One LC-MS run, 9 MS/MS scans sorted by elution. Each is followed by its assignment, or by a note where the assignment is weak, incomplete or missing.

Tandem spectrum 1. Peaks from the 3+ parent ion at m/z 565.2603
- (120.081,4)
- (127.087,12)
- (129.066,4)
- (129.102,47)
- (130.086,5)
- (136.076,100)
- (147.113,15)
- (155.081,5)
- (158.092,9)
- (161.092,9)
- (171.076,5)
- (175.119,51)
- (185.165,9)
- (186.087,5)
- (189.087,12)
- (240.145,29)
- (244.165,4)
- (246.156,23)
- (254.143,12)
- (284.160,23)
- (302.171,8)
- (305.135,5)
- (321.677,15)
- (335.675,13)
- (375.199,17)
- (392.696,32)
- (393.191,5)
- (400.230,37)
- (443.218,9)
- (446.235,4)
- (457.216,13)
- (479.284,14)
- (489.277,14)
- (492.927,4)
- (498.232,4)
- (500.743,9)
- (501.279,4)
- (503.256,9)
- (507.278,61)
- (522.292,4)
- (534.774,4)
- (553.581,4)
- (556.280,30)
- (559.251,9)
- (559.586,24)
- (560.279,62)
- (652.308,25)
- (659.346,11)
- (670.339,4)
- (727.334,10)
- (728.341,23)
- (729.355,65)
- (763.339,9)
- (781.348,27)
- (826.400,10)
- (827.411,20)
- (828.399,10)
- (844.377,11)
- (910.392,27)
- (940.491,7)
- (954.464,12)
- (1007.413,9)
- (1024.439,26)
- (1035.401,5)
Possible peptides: {"VRNHYNEEM(diox)SNLR": "probable"}
Assigned peaks:
175.119 y1
489.277 y4
652.308 y5
781.348 y6
910.392 y7
1024.439 y8
507.278 b4
254.143 b4²⁺
670.339 b5
335.675 b5²⁺
392.696 b6²⁺
457.216 b7²⁺
158.092 y1-NH3
763.339 y6-H2O
1007.413 y8-NH3
120.081 b2-NH3²⁺
479.284 a4
559.586 prec-NH3³⁺
136.076 immonium Y

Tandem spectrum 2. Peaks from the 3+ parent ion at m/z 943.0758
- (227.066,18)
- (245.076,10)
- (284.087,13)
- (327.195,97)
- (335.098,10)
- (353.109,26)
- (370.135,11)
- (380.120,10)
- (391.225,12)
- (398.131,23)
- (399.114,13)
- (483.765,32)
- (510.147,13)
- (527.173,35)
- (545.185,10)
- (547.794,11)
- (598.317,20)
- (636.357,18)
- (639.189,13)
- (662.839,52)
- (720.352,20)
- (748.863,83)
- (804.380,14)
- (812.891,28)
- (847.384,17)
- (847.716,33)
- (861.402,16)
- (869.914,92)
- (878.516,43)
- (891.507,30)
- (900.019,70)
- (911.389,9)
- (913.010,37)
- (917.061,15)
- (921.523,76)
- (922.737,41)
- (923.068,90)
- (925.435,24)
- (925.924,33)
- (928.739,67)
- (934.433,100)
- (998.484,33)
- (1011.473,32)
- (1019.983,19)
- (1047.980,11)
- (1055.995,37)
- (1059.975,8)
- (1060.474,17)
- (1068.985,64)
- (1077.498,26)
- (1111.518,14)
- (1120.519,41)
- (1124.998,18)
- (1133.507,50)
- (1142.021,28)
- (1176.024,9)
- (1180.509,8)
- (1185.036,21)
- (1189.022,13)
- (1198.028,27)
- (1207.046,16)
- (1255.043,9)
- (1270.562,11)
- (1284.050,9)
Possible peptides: {"EDGNEEDK(carb)ENQGDETQGQQPPQRR": "probable"}
Assigned peaks:
327.195 y5²⁺
391.225 y6²⁺
483.765 y8²⁺
547.794 y9²⁺
598.317 y10²⁺
662.839 y11²⁺
720.352 y12²⁺
748.863 y13²⁺
812.891 y14²⁺
869.914 y15²⁺
934.433 y16²⁺
1019.983 y17²⁺
1077.498 y18²⁺
1142.021 y19²⁺
245.076 b2
545.185 b5
636.357 y5-NH3
804.380 y14-NH3²⁺
861.402 y15-NH3²⁺
925.435 y16-H2O²⁺
925.924 y16-NH3²⁺
1011.473 y17-NH3²⁺
1068.985 y18-NH3²⁺
1133.507 y19-NH3²⁺
1198.028 y20-NH3²⁺
1255.043 y21-NH3²⁺
227.066 b2-H2O
284.087 b3-H2O
398.131 b4-H2O
399.114 b4-NH3
527.173 b5-H2O

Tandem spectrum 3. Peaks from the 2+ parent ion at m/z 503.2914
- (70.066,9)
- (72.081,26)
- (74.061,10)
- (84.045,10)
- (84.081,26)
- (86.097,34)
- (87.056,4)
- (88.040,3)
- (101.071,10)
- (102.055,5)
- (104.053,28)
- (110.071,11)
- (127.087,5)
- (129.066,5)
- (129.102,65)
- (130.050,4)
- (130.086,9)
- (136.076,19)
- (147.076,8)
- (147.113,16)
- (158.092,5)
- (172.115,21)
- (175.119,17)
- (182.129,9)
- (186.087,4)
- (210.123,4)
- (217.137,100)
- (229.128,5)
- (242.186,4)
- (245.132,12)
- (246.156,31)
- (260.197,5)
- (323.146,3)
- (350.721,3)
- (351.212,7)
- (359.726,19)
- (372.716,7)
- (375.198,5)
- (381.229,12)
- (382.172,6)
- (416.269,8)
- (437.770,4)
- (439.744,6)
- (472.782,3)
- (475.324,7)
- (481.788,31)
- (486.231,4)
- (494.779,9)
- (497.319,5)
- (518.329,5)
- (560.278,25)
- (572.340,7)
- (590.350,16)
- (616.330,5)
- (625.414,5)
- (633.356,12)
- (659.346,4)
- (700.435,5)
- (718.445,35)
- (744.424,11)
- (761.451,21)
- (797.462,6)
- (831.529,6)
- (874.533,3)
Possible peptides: {"(carb)-MAATLKSLK": "outside chance", "MAATLK(carb)SLK": "outside chance"}
Assigned peaks for the first candidate:
147.113 y1
260.197 y2
475.324 y4
831.529 y8
416.269 y8²⁺
129.102 y1-H2O
130.086 y1-NH3
242.186 y2-H2O
494.779 prec-NH3²⁺
74.061 immonium T
84.081 immonium K-NH3
86.097 immonium L/I
104.053 immonium M

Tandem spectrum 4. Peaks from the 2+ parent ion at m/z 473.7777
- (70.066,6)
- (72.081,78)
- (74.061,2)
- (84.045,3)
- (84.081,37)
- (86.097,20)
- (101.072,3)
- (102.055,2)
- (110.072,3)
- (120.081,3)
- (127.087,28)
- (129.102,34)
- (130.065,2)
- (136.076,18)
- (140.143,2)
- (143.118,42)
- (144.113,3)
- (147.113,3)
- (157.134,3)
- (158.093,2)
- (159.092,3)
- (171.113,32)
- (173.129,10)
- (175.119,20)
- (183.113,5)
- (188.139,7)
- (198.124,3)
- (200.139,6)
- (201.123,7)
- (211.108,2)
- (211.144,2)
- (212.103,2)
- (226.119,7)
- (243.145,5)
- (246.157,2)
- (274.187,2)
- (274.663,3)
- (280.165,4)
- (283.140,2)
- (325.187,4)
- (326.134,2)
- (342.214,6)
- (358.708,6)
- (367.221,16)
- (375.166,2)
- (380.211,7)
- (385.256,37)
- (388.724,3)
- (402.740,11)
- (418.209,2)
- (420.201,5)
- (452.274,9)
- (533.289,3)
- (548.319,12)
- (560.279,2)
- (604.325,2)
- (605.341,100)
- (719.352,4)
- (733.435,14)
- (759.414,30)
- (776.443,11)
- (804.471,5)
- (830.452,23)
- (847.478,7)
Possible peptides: {"VAK(carb)GYPLR": "probable"}
Assigned peaks:
175.119 y1
385.256 y3
548.319 y4
274.663 y4²⁺
605.341 y5
776.443 y6
388.724 y6²⁺
847.478 y7
171.113 b2
342.214 b3
158.093 y1-NH3
759.414 y6-NH3
380.211 y6-NH3²⁺
830.452 y7-NH3
325.187 b3-NH3
143.118 a2
211.144 internal PL
243.145 internal AK(carb)
70.066 immonium P
72.081 immonium V
86.097 immonium L/I
136.076 immonium Y

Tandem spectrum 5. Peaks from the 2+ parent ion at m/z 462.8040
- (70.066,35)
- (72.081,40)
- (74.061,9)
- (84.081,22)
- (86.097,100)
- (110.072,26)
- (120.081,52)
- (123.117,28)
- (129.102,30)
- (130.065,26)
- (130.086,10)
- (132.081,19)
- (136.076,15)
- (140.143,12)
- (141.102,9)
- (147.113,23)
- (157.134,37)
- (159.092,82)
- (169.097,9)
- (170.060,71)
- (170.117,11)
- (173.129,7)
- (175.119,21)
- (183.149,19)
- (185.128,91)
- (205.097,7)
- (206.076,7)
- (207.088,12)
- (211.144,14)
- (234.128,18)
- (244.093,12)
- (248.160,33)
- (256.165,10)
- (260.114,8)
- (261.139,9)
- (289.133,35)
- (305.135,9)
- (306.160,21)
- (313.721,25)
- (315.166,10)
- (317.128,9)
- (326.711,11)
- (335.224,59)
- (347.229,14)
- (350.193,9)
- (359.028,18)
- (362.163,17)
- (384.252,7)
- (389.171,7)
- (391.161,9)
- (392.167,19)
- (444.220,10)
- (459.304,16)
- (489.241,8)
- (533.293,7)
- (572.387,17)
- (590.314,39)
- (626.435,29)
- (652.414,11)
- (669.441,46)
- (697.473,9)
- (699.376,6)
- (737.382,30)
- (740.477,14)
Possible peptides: {"LAAPLLK(carb)R": "probable"}
Assigned peaks:
175.119 y1
459.304 y3
572.387 y4
669.441 y5
335.224 y5²⁺
740.477 y6
185.128 b2
256.165 b3
652.414 y5-NH3
326.711 y5-NH3²⁺
157.134 a2
70.066 immonium P
86.097 immonium L/I

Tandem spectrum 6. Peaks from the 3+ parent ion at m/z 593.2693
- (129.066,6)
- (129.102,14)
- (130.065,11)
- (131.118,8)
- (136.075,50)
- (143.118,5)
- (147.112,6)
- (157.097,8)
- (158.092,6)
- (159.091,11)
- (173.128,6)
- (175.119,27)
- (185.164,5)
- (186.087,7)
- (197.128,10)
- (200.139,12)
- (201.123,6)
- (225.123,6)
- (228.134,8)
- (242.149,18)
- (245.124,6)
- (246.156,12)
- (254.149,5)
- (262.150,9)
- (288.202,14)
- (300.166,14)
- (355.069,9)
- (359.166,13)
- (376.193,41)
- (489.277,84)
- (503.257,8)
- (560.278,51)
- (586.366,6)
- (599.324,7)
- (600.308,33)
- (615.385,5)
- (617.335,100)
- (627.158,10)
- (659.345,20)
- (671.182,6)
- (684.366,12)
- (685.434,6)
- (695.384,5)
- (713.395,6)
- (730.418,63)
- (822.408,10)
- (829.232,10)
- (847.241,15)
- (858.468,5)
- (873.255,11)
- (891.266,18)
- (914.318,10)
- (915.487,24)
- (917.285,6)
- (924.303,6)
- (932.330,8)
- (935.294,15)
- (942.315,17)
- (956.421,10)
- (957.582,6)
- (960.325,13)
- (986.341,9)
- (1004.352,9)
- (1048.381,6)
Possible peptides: {"NTDGSTDYGILQINSR + an aluminium ion in place of three protons (+23.958 Da) (site open)": "uncertain"}
Assigned peaks:
175.119 y1
262.150 y2
376.193 y3
489.277 y4
617.335 y5
730.418 y6
935.294 b9
1048.381 b10
158.092 y1-NH3
245.124 y2-NH3
359.166 y3-NH3
599.324 y5-H2O
600.308 y5-NH3
300.166 y5-H2O²⁺
713.395 y6-NH3
917.285 b9-H2O
200.139 internal IN-CO
228.134 internal IN
242.149 internal LQ
136.075 immonium Y

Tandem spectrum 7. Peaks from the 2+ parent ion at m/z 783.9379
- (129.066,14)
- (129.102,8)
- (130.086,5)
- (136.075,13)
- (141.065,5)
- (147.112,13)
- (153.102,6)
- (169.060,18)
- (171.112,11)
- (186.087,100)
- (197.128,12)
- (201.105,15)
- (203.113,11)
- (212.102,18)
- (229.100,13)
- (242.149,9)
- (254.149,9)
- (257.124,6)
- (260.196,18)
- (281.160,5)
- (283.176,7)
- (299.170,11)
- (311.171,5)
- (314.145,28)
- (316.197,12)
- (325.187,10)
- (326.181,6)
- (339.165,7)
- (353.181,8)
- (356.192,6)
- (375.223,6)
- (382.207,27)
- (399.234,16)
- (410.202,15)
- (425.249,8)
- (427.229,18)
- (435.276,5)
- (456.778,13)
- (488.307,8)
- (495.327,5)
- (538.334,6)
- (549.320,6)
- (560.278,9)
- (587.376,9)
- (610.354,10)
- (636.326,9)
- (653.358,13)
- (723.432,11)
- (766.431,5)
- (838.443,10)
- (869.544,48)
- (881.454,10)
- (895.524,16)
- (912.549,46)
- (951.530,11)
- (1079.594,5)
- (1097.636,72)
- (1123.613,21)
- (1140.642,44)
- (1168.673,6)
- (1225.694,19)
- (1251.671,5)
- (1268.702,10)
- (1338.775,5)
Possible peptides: {"GQIGAPMPGK(carb)VIDIK": "probable"}
Assigned peaks:
147.112 y1
260.196 y2
375.223 y3
488.307 y4
587.376 y5
912.549 y8
456.778 y8²⁺
1140.642 y10
1268.702 y12
186.087 b2
299.170 b3
356.192 b4
427.229 b5
129.102 y1-H2O
130.086 y1-NH3
895.524 y8-NH3
1123.613 y10-NH3
1251.671 y12-NH3
169.060 b2-NH3
281.160 b3-H2O
339.165 b4-NH3
410.202 b5-NH3
399.234 a5
129.066 internal GA
171.112 internal IG
201.105 internal PM-CO
229.100 internal PM
242.149 internal QI
326.181 internal PGK(carb)
425.249 internal PGK(carb)V
538.334 internal PGK(carb)VI
653.358 internal PGK(carb)VID

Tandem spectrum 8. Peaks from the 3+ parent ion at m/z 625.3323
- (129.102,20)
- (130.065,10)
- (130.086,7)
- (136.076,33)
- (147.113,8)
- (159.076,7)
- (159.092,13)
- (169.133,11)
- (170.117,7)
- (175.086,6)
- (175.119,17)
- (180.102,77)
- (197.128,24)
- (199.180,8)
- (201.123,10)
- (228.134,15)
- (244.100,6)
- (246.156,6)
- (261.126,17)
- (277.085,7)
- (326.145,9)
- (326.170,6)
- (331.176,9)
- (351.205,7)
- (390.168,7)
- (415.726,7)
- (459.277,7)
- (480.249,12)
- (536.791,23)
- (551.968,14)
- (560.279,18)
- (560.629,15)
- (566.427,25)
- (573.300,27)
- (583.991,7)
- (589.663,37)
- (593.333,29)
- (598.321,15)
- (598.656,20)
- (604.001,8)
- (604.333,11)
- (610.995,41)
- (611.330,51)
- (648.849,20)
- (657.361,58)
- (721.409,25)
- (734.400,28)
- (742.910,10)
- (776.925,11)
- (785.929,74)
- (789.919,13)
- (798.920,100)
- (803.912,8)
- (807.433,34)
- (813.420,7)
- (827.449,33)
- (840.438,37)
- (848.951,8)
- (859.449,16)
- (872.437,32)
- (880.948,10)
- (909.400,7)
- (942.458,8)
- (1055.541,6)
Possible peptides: {"IM(ox)EK(carb)QLLEELERQR": "probable"}
Assigned peaks:
175.119 y1
459.277 y3
351.205 y5²⁺
415.726 y6²⁺
480.249 y7²⁺
536.791 y8²⁺
593.333 y9²⁺
657.361 y10²⁺
742.910 y11²⁺
807.433 y12²⁺
880.948 y13²⁺
261.126 b2
390.168 b3
813.420 y6-NH3
942.458 y7-NH3
1055.541 y8-NH3
648.849 y10-NH3²⁺
734.400 y11-NH3²⁺
798.920 y12-NH3²⁺
848.951 y13-CH4SO²⁺
872.437 y13-NH3²⁺
197.128 b2-CH4SO
326.170 b3-CH4SO
604.001 prec-CH4SO³⁺
604.333 prec-CH4SO³⁺+i

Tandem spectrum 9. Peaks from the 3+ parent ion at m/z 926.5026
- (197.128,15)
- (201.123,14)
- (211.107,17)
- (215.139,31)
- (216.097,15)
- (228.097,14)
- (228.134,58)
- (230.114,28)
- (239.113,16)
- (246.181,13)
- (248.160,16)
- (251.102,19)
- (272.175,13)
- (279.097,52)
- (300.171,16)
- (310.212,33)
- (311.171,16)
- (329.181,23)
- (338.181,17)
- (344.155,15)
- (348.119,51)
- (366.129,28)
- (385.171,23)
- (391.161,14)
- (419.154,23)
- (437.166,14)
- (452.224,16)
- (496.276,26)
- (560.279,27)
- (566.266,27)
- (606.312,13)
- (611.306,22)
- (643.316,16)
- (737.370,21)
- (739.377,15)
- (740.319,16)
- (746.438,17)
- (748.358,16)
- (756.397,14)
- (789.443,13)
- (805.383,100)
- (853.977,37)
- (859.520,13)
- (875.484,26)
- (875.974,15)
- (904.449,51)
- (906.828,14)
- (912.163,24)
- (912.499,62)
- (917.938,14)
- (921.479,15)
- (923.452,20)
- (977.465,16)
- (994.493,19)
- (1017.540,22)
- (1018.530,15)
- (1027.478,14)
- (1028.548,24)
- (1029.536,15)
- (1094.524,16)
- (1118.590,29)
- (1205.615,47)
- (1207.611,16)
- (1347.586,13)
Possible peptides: not identified

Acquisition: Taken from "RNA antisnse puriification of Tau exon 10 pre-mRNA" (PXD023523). Organism: Homo sapiens. Sample conditions: strain: SH-SY5Y; material: cells; genotype: stably expressing Tau minigene; treatment: GAPDH mRNA probe pull-down (control); extract: RNA antisense purification after UV crosslinking. Peptides were produced with trypsin as the protease. Instrument: Q Exactive HF; fragmentation: HCD.